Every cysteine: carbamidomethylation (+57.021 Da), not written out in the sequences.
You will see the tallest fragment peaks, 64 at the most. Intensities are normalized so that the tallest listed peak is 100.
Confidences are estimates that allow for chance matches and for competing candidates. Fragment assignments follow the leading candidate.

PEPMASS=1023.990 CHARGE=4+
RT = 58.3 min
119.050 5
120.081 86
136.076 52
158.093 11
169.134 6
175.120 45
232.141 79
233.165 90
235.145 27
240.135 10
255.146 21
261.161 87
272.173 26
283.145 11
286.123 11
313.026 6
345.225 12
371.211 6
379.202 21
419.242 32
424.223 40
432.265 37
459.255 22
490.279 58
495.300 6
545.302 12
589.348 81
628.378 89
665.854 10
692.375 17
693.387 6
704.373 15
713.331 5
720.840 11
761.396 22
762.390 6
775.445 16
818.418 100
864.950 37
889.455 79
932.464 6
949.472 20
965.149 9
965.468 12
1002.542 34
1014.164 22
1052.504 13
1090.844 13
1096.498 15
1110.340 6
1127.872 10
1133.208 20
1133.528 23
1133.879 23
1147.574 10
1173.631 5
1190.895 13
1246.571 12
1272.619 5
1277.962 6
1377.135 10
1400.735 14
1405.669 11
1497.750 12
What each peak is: y1 175.120, y2 272.173, y3 419.242, y4 490.279, y5 589.348, y6 704.373, y7 761.396, y8 818.418, y9 889.455, y10 1002.542, y14 1400.735, y1-17 158.093, y2-17 255.146, int(LF-28) 233.165, int(LF) 261.161, int(PMG) 286.123, int(LFY) 424.223, immonium F 120.081, immonium Y 136.076
Putative IDs:
1. ERAHDGVHFERLFYVGDGANDFCPMGLLAGGDVAFPR 90%
PTMs: only the fixed ones
Theoretical neutral mass: 4091.9159 Da
Matched intensity: 55%
Bond coverage: 11 of 36
Source protein: Phosphoethanolamine/phosphocholine phosphatase (PHOSPHO1, Q8TCT1)
Protein positions: 187-223
Species: Homo sapiens
Precursor neutral mass: 4091.931 Da
Stretches of unproven order: E1-C23, P24-L27

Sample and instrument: Sampled organism(s): Homo sapiens. Protease for the digest: trypsin. Acquired with HCD fragmentation.